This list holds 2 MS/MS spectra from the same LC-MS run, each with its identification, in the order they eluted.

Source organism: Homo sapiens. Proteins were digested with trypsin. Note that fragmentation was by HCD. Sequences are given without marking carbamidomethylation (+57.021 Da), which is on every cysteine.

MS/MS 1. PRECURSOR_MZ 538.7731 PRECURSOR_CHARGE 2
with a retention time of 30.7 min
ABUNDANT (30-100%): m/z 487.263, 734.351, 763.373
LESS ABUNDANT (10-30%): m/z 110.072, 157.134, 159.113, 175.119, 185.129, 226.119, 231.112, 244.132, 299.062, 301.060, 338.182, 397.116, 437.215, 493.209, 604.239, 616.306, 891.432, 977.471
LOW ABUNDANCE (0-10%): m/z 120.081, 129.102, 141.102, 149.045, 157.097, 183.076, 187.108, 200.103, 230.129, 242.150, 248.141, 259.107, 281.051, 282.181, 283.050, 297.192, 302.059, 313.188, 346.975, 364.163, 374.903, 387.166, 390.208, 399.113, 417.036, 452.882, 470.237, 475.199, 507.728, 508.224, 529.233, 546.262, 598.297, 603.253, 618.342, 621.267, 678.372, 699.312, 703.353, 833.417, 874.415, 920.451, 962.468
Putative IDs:
1. LAQFEPSQR as its M+1 isotope | 90%
Source protein: ATP-dependent RNA helicase A (DHX9, Q08211)
Marked peaks:
120.081 → Imm-F
157.134 → a2+
175.119 → y1+
185.129 → b2+
200.103 → int AQ
244.132 → y4++
313.188 → b3+
390.208 → y3+
437.215 → y7-H2O++
470.237 → y4-NH3+
487.263 → y4+
598.297 → y5-H2O+
616.306 → y5+
763.373 → y6+
891.432 → y7+
962.468 → y8+

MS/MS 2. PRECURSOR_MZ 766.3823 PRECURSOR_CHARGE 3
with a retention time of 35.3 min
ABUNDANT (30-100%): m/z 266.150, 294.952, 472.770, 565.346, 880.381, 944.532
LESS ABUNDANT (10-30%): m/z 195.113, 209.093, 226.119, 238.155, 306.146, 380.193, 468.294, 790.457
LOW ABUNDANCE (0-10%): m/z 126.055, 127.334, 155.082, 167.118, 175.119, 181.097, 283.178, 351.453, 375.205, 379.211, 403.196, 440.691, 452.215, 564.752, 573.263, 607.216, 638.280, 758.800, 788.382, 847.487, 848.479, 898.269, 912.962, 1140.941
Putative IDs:
1. (pyro)-QPPPAPPEQADGNAPGPQPPPVR | 90%
Source protein: Forkhead box protein C1 (FOXC1, Q12948)
Marked peaks:
155.082 → int PG
167.118 → int PP-CO
175.119 → y1+
181.097 → a2+
195.113 → int PP
209.093 → b2+
226.119 → int PQ
266.150 → int PPA
283.178 → y5++
306.146 → b3+
375.205 → a4+
380.193 → int PGPQ
403.196 → b4+
452.215 → int PPEQ
468.294 → y4+
472.770 → y9++
565.346 → y5+
638.280 → int PPEQAD
790.457 → y7+
847.487 → y8+
944.532 → y9+